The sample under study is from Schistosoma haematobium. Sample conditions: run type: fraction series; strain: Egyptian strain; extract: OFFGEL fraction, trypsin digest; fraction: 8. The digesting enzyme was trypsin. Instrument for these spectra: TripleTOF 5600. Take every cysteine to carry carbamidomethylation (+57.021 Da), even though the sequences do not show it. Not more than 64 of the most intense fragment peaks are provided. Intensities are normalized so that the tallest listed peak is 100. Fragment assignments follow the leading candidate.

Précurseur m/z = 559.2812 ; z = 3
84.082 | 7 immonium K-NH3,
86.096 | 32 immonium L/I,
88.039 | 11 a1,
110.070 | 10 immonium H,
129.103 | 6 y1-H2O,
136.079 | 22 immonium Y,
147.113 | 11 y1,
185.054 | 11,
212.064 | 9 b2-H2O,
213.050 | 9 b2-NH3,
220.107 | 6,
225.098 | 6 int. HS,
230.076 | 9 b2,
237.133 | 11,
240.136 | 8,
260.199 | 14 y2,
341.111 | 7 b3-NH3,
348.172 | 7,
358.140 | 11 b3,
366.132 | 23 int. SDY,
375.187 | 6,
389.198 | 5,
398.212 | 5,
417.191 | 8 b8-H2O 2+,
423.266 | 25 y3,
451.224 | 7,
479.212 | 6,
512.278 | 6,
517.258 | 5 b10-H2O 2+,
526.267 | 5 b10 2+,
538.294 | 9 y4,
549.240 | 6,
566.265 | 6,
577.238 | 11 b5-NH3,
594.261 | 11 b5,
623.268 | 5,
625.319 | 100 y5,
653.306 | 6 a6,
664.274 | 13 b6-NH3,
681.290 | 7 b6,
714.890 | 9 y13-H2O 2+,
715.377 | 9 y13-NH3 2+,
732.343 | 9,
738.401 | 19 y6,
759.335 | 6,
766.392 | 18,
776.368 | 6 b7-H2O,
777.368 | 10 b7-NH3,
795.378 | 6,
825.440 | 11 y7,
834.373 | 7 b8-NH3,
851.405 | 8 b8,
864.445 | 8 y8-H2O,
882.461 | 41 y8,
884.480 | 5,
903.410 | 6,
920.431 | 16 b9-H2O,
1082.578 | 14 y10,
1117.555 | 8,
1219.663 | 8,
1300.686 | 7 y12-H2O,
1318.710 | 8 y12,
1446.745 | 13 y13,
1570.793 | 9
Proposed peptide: DNQVHSIGSISDYLK
ID confidence: 99%
Modifications: none
Elemental formula: C72H114N20O26
Precursor error: +0.3 ppm
Share of listed intensity explained: 77%
Observed mass: 1674.822 Da
Residues whose order the peaks leave open: D1-N2, V4-H5